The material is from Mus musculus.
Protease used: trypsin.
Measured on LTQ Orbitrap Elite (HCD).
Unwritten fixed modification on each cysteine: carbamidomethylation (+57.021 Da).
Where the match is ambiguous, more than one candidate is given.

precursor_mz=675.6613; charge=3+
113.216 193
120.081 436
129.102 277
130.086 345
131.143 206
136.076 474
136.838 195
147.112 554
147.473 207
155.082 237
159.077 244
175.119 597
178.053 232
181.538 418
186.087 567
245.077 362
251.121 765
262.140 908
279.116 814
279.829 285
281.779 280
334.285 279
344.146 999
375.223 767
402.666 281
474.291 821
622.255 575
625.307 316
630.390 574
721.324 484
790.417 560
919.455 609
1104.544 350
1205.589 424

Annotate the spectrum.
147.11 (y1 +K) | 262.14 (y2 +D) | 375.22 (y3 +L) | 474.29 (y4 +V) | 630.39 (y6 +GV) | 790.42 (y7 +C) | 919.46 (y8 +E) | 1104.54 (y10 +GQ) | 1205.59 (y11 +T) | 279.12 (b2 +MF) | 622.26 (b5 +VDE) | 721.32 (b6 +V) | 129.10 (y1-H2O) | 130.09 (y1-NH3) | 251.12 (a2) | 159.08 (int. TG) | 186.09 (int. GQ) | 245.08 (int. DE) | 344.15 (int. VDE) | 120.08 (Imm-F)

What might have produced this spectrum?
MFVDEVVTGQECGVVLDK
ID confidence: 99%

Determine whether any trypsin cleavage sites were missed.
Zero.

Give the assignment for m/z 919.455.
The m/z 919.455 peak is y8, meaning the last 8 residues (ECGVVLDK), charge 1+.